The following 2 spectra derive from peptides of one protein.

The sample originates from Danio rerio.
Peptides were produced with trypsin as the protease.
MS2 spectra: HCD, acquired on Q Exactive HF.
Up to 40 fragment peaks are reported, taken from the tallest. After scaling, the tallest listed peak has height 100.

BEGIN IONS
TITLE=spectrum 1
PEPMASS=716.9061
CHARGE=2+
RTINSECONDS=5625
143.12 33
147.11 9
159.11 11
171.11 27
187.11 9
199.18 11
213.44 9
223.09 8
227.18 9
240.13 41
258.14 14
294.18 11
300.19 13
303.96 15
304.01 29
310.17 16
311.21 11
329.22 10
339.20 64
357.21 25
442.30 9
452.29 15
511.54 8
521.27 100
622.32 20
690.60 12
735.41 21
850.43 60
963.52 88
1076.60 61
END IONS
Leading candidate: GISVILDLTPNYK
Conf.: 0.99
Not ruled out: none in contention
Identified fragments: 143.12 = a2, 147.11 = y1, 159.11 = int(SV-CO), 171.11 = b2, 187.11 = int(SV), 199.18 = int(IL-CO), 227.18 = int(IL), 240.13 = b3-H2O, 258.14 = b3, 300.19 = int(ISV), 310.17 = y2, 329.22 = a4, 339.20 = b4-H2O, 357.21 = b4, 452.29 = b5-H2O, 521.27 = y4, 622.32 = y5, 735.41 = y6, 850.43 = y7, 963.52 = y8, 1076.60 = y9

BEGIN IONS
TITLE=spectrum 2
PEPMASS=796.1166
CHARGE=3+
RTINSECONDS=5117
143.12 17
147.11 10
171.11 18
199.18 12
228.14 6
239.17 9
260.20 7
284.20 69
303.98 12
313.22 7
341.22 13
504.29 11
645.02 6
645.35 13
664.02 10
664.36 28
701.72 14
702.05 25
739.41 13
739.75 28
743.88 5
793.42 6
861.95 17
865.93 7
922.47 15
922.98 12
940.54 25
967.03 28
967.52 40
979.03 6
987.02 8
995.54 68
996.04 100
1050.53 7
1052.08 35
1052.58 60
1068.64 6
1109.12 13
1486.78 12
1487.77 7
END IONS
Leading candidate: GLIIGPIHVSSEDKPNELNLIK
Conf.: 0.99
Not ruled out: none in contention
Identified fragments: 143.12 = a2, 147.11 = y1, 171.11 = b2, 228.14 = int(LN), 260.20 = y2, 284.20 = b3, 341.22 = int(LNL), 701.72 = y19³⁺, 702.05 = y19³⁺ 13C, 739.41 = y20³⁺, 739.75 = y20³⁺ 13C, 743.88 = y13²⁺, 793.42 = y14²⁺, 861.95 = y15²⁺, 940.54 = y8, 967.03 = y17²⁺, 967.52 = y17²⁺ 13C, 987.02 = y18-NH3²⁺, 995.54 = y18²⁺, 996.04 = y18²⁺ 13C, 1052.08 = y19²⁺, 1052.58 = y19²⁺ 13C, 1068.64 = y9, 1486.78 = y13

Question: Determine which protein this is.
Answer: Solute carrier family 3 member 2b isoform X1 (slc3a2b, A0ACD6B586).

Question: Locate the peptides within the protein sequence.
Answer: GLIIGPIHVSSEDKPNELNLIK (151-172), GISVILDLTPNYK (194-206).

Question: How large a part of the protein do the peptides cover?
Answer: The coverage comes to 35 of 504 residues, or 7%.